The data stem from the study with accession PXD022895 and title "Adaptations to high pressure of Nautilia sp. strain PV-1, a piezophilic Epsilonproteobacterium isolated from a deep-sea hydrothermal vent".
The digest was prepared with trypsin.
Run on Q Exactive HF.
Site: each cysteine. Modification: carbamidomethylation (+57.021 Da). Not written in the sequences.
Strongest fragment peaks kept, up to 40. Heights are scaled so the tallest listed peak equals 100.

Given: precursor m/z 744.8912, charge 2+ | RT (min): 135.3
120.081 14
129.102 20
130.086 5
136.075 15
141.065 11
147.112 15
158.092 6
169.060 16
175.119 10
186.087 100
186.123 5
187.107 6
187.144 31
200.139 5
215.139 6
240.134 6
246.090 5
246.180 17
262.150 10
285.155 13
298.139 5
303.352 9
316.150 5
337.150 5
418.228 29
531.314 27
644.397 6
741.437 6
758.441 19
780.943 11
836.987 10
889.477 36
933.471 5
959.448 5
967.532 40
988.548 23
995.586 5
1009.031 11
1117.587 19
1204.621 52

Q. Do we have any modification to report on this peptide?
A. Yes, the peptide carries oxidation on M7.

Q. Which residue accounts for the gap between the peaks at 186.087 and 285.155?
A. The residue matching the gap of 99.068 is valine (V), residue mass 99.068.

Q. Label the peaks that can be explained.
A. 147.11 y1 +K, 246.18 y2 +V, 418.23 y4 +GD, 531.31 y5 +I, 644.40 y6 +I, 758.44 y7 +N, 1204.62 y11, 186.09 b2 +AN, 285.16 b3 +V, 129.10 y1-18, 130.09 y1-17, 169.06 b2-17, 158.09 a2

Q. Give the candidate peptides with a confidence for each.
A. ANVAEVM[+15.9949]NIIGDVK [0.99]

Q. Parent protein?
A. Ribose-phosphate pyrophosphokinase (prs, B9L802, Nautilia profundicola), residues 196 to 209.